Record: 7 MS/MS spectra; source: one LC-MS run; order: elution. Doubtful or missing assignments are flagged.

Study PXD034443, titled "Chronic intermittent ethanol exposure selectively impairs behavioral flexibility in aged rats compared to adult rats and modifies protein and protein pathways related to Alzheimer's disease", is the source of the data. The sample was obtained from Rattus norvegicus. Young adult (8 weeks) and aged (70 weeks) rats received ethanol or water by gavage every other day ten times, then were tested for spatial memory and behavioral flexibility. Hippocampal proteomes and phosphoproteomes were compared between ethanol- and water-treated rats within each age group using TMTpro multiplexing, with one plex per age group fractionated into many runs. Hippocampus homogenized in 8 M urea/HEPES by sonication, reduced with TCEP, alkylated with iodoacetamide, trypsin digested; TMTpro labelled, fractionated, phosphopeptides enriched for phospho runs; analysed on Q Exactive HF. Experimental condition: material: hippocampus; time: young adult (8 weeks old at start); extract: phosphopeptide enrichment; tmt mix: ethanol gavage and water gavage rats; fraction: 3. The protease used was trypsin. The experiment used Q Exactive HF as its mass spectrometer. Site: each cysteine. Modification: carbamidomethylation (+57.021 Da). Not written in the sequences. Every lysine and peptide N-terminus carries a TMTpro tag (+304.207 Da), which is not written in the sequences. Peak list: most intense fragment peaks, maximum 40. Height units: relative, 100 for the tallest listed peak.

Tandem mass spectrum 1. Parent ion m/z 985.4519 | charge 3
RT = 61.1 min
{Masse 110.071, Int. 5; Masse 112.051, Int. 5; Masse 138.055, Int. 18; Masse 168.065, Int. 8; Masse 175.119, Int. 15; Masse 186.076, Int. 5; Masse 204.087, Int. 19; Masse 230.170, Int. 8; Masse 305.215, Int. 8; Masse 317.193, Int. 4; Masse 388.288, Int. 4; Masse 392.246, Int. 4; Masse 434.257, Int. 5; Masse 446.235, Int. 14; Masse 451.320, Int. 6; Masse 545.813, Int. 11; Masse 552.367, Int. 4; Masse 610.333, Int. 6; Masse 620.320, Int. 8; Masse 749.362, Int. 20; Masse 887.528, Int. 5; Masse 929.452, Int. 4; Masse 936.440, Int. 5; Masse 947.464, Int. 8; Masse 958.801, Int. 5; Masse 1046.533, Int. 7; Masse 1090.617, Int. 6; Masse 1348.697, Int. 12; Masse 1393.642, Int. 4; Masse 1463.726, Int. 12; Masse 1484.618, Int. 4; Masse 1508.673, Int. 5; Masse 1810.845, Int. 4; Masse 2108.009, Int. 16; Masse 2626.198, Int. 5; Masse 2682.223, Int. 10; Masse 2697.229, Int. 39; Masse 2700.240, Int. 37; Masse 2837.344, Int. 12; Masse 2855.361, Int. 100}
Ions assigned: 175.119 = y1 +R | 317.193 = y3 +AA | 446.235 = y4 +E | 1090.617 = y7 +PKD | 545.813 = y7++ | 610.333 = y8++ +E | 1348.697 = y9 +E | 1463.726 = y10 +D | 434.257 = b1 +E | 620.320 = b3 +GE | 749.362 = b4 +E | 947.464 = b6 +PT | 1046.533 = b7 +V | 1810.845 = y13-H3PO4 | 2108.009 = y16-H3PO4 | 929.452 = b6-H2O | 1393.642 = b10-H3PO4 | 1508.673 = b11-H3PO4 | 305.215 = cleaved tag
Leading candidate: EGEEPTVYS[Phospho]DDEEPKDEAAR
Chance of being right: 99%
PTMs: phosphorylation on S9

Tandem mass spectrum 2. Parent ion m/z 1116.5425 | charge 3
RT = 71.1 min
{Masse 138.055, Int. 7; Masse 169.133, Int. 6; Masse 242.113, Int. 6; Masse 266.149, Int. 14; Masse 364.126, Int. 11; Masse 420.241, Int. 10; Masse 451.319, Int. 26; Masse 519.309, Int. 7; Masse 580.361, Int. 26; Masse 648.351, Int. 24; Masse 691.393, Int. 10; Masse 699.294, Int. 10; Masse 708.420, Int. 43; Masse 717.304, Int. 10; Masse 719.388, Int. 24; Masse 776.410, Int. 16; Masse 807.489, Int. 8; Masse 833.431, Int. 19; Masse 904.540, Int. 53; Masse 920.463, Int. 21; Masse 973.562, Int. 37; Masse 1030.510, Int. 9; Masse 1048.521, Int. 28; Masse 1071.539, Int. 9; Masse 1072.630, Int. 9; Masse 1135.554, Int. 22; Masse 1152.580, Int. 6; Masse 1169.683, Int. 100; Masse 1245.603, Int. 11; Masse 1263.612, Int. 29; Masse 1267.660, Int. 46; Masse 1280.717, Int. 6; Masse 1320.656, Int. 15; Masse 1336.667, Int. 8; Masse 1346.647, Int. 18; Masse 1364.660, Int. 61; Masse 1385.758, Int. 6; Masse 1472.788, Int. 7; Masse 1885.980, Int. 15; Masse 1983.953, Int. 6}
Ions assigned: 451.319 = y1 +K | 580.361 = y2 +E | 708.420 = y3 +Q | 807.489 = y4 +V | 904.540 = y5 +P | 1071.539 = y6 +S[Phospho] | 1267.660 = y8 +PV | 1983.953 = y16 | 420.241 = b1 +D | 519.309 = b2 +V | 648.351 = b3 +E | 719.388 = b4 +A | 776.410 = b5 +G | 833.431 = b6 +G | 920.463 = b7 +S | 1048.521 = b8 +Q | 1135.554 = b9 +S | 1263.612 = b10 +Q | 1364.660 = b11 +T | 691.393 = y3-NH3 | 973.562 = y6-H3PO4 | 1072.630 = y7-H3PO4 | 1169.683 = y8-H3PO4 | 1385.758 = y10-H3PO4 | 1472.788 = y11-H3PO4 | 1885.980 = y16-H3PO4 | 1030.510 = b8-H2O | 1245.603 = b10-H2O | 1346.647 = b11-H2O | 1336.667 = a11 | 242.113 = internal-PGS | 364.126 = internal-PVS[Phospho]
Leading candidate: DVEAGGSQSQTPGSTASSEPVS[Phospho]PVQEK
Chance of being right: 99%
PTMs: phosphorylation on S22

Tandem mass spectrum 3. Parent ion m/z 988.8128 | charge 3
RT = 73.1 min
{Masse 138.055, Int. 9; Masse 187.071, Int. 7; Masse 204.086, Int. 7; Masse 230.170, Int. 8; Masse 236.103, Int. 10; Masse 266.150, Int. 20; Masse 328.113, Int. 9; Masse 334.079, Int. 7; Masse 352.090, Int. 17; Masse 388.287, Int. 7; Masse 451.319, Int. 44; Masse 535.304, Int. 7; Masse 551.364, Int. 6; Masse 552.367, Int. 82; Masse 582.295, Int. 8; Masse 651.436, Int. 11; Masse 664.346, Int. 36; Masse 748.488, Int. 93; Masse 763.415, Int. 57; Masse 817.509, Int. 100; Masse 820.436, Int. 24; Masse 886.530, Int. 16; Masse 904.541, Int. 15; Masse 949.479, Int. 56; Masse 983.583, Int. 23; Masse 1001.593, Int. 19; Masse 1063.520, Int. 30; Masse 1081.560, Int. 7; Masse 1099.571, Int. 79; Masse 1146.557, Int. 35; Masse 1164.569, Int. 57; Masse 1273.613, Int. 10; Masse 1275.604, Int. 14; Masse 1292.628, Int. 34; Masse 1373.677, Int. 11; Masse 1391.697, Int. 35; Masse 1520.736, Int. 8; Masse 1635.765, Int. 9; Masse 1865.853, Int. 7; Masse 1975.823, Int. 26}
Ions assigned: 451.319 = y1 +K | 552.367 = y2 +T | 651.436 = y3 +V | 748.488 = y4 +P | 1099.571 = y7 +PSS[Phospho] | 535.304 = b2 +TE | 664.346 = b3 +E | 763.415 = b4 +V | 820.436 = b5 +G | 949.479 = b6 +E | 1063.520 = b7 +N | 1164.569 = b8 +T | 1292.628 = b9 +Q | 1391.697 = b10 +V | 1520.736 = b11 +E | 1635.765 = b12 +D | 1865.853 = b14 +TE | 817.509 = y5-H3PO4 | 904.541 = y6-H3PO4 | 1001.593 = y7-H3PO4 | 1081.560 = y7-H2O | 1146.557 = b8-H2O | 1275.604 = b9-NH3 | 1373.677 = b10-H2O | 187.071 = internal-GE | 334.079 = internal-PSS[Phospho]-H2O | 352.090 = internal-PSS[Phospho]
Leading candidate: TEEVGENTQVEDTEPSS[Phospho]PVTK
Chance of being right: 98%
PTMs: phosphorylation on S17

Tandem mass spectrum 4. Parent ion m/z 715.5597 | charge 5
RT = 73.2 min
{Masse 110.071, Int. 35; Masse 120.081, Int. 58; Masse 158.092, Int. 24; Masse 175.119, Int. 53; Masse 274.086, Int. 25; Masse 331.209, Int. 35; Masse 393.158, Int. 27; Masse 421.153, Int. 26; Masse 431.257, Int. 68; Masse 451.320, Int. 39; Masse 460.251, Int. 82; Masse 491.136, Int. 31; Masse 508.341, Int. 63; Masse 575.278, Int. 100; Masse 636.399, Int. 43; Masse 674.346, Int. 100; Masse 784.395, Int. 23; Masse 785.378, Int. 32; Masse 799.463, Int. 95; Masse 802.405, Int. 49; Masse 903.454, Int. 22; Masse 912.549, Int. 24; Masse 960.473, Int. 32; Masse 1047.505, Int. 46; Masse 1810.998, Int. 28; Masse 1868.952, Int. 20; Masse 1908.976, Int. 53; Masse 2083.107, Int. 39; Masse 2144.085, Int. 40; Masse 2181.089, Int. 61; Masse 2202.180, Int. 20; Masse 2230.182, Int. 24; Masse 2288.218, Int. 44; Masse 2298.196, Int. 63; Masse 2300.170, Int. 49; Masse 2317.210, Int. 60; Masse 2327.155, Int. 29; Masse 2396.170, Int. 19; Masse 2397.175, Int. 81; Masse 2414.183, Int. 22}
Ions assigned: 175.119 = y1 +R | 331.209 = y3 +GV | 460.251 = y4 +E | 575.278 = y5 +D | 674.346 = y6 +V | 802.405 = y7 +Q | 903.454 = y8 +T | 960.473 = y9 +G | 1047.505 = y10 +S | 2327.155 = b18 | 2414.183 = b19 +S | 158.092 = y1-NH3 | 784.395 = y7-H2O | 785.378 = y7-NH3 | 431.257 = b2-H3PO4 | 2397.175 = b19-NH3 | 110.071 = immonium H | 120.081 = immonium F
Leading candidate: GS[Phospho]PTRPNPPVRNLHQSGFSLSGTQVDEGVR
Chance of being right: 90%
PTMs: phosphorylation on S2

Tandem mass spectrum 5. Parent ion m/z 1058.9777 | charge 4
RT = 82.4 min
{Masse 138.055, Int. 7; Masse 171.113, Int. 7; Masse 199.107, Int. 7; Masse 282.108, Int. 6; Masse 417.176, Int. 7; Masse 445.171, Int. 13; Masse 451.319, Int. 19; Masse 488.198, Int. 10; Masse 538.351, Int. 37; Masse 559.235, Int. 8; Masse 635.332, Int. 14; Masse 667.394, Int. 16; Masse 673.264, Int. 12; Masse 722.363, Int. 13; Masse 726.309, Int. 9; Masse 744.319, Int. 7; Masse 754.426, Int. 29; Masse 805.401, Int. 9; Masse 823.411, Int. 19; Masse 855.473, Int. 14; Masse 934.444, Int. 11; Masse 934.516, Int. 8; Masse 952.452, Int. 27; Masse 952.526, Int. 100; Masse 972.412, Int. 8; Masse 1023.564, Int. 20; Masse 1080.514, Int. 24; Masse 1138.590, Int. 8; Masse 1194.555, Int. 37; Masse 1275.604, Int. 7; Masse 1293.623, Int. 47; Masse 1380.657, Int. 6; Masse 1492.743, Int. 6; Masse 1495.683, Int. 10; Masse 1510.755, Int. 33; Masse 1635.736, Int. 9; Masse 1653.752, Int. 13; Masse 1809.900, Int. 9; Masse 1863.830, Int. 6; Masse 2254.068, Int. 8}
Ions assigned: 451.319 = y1 +K | 538.351 = y2 +S | 667.394 = y3 +E | 754.426 = y4 +S | 855.473 = y5 +T | 952.526 = y6 +P | 1023.564 = y7 +A | 1138.590 = y8 +D | 1510.755 = y12 | 1809.900 = y15 +PTT | 635.332 = b3 +TND | 722.363 = b4 +S | 823.411 = b5 +T | 952.452 = b6 +E | 1080.514 = b7 +Q | 1194.555 = b8 +N | 1293.623 = b9 +V | 1380.657 = b10 +S | 1495.683 = b11 +D | 1653.752 = b13 +GT | 934.516 = y6-H2O | 1492.743 = y12-H2O | 2254.068 = y19-H3PO4 | 805.401 = b5-H2O | 934.444 = b6-H2O | 1275.604 = b9-H2O | 1635.736 = b13-H2O | 1863.830 = b15-H2O | 171.113 = internal-TP-CO | 199.107 = internal-TP | 488.198 = internal-PSSTD | 559.235 = internal-PSSTDA
Leading candidate: TNDSTEQNVSDGTPMPDS[Phospho]YPTTPSSTDAPTSESK
Chance of being right: 60%
Close rivals: TNDSTEQNVSDGT[Phospho]PMPDSYPTTPSSTDAPTSESK (15%); TNDSTEQNVSDGTPMPDSYPTT[Phospho]PSSTDAPTSESK (10%)
Too few site-determining ions to place the modification firmly.

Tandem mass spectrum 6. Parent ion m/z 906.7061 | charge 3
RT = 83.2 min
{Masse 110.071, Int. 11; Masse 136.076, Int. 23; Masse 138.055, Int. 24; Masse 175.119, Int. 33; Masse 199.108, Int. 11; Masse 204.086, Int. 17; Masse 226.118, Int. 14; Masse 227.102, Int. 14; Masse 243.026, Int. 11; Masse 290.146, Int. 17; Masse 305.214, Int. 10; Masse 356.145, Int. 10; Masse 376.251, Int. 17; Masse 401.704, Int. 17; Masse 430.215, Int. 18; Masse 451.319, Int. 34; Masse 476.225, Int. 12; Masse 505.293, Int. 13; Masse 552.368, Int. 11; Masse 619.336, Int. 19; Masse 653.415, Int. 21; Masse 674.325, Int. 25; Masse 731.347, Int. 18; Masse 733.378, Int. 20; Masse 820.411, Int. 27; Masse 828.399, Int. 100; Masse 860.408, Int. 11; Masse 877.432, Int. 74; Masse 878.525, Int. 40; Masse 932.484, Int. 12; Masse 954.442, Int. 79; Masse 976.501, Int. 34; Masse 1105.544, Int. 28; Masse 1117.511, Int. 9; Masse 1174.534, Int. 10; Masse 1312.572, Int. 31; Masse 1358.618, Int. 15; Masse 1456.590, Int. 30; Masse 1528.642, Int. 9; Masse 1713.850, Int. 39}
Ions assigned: 175.119 = y1 +R | 290.146 = y2 +D | 476.225 = y3 +W | 674.325 = y5 +PT | 731.347 = y6 +G | 828.399 = y7 +P | 376.251 = b1 +A | 505.293 = b2 +E | 619.336 = b3 +N | 733.378 = b4 +N | 820.411 = b5 +S | 877.432 = b6 +G | 976.501 = b7 +V | 1105.544 = b8 +E | 954.442 = y9-H3PO4 | 1117.511 = y10-H3PO4 | 1174.534 = y11-H3PO4 | 860.408 = b6-NH3 | 199.108 = internal-PT | 136.076 = immonium Y | 305.214 = cleaved tag
Leading candidate: AENNSGVESSS[Phospho]GYGS[Phospho]PGPTWDR
Chance of being right: 35%
Close rivals: AENNSGVESS[Phospho]SGYGS[Phospho]PGPTWDR (30%); AENNSGVES[Phospho]SSGYGS[Phospho]PGPTWDR (30%)
Too few site-determining ions to place the modification firmly.

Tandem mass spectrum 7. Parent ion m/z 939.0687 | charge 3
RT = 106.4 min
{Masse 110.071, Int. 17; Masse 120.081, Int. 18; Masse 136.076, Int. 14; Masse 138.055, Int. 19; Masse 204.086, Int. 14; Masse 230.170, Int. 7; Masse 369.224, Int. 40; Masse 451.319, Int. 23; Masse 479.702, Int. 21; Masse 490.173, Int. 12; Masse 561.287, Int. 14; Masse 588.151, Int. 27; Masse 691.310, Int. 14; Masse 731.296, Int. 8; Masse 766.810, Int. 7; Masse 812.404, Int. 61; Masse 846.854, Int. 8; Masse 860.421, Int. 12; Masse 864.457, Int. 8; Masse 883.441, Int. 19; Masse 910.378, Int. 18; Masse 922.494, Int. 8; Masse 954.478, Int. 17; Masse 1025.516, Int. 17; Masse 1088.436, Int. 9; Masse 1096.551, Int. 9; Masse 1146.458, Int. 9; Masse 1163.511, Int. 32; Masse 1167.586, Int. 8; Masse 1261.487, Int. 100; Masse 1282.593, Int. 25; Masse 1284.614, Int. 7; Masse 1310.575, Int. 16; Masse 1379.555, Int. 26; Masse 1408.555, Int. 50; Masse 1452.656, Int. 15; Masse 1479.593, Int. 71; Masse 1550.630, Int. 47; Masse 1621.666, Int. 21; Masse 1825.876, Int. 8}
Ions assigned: 369.224 = y3 +PPR | 910.378 = y8 | 479.702 = b5++ | 1146.458 = b7 +MG | 1261.487 = b8 +D | 1408.555 = b9 +F | 1479.593 = b10 +A | 1550.630 = b11 +A | 1621.666 = b12 +A | 846.854 = b13++ +A | 812.404 = y8-H3PO4 | 883.441 = y9-H3PO4 | 954.478 = y10-H3PO4 | 1025.516 = y11-H3PO4 | 1096.551 = y12-H3PO4 | 1167.586 = y13-H3PO4 | 860.421 = b5-H3PO4 | 1163.511 = b8-H3PO4 | 1310.575 = b9-H3PO4 | 691.310 = b10-H3PO4++ | 731.296 = b10-H2O++ | 1452.656 = b11-H3PO4 | 766.810 = b11-H2O++ | 110.071 = immonium H | 120.081 = immonium F | 136.076 = immonium Y
Leading candidate: SHS[Phospho]FDMGDFAAAAAAAPGGYS[Phospho]PPR
Chance of being right: 70%
Close rivals: S[Phospho]HSFDMGDFAAAAAAAPGGYS[Phospho]PPR (25%)
Too few site-determining ions to place the modification firmly.